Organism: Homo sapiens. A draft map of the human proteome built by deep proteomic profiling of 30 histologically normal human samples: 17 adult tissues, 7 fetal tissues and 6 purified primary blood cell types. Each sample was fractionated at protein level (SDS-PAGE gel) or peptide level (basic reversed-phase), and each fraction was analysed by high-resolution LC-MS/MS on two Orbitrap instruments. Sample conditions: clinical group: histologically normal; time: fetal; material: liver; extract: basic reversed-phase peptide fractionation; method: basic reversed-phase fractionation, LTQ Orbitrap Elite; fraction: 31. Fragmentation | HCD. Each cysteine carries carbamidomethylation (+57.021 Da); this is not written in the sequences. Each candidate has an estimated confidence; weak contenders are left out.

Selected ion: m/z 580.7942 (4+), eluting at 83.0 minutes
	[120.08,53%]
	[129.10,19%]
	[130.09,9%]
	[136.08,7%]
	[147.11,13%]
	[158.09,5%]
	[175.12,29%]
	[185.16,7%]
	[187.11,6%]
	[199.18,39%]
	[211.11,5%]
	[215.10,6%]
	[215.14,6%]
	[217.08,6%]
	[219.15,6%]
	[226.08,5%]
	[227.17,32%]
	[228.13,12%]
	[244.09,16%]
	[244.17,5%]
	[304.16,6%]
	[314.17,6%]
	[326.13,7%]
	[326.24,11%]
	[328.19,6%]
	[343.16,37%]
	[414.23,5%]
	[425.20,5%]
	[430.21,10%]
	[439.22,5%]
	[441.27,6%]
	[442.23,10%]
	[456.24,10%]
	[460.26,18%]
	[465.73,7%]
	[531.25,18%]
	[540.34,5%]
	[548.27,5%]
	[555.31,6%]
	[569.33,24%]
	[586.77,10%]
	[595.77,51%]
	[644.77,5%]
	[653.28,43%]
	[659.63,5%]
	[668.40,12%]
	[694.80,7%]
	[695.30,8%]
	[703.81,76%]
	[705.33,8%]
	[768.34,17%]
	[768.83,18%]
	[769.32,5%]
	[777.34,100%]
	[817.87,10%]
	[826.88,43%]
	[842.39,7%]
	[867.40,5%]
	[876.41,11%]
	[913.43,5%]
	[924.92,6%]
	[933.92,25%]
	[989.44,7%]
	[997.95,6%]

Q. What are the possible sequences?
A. LLVQDVVFTDEMAHFDRER (prob. 99%)

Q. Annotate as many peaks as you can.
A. immonium F at 120.08, y1-NH3 at 158.09, y1 at 175.12, internal-DV-CO at 187.11, a2 at 199.18, internal-DV at 215.10, internal-TD at 217.08, b2 at 227.17, internal-VQ at 228.13, internal-QD at 244.09, y2 at 304.16, internal-DVV at 314.17, b3 at 326.24, internal-VQD at 343.16, y6++ at 430.21, internal-VQDV at 442.23, internal-LVQD at 456.24, y3 at 460.26, y7++ at 465.73, y8++ at 531.25, b5 at 569.33, y9-H2O++ at 586.77, y9++ at 595.77, y10-NH3++ at 644.77, y10++ at 653.28, b6 at 668.40, y11-H2O++ at 694.80, y11-NH3++ at 695.30, y11++ at 703.81, y5-NH3 at 705.33, y12-H2O++ at 768.34, y12-NH3++ at 768.83, y12++ at 777.34, y13-H2O++ at 817.87, y13++ at 826.88, y6-NH3 at 842.39, y14-H2O++ at 867.40, y14++ at 876.41, y7-NH3 at 913.43, y15-H2O++ at 924.92, y15++ at 933.92, y16-NH3++ at 989.44, y16++ at 997.95

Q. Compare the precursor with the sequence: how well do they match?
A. The calculated value is m/z 580.7902, and the resulting error is +6.9 ppm.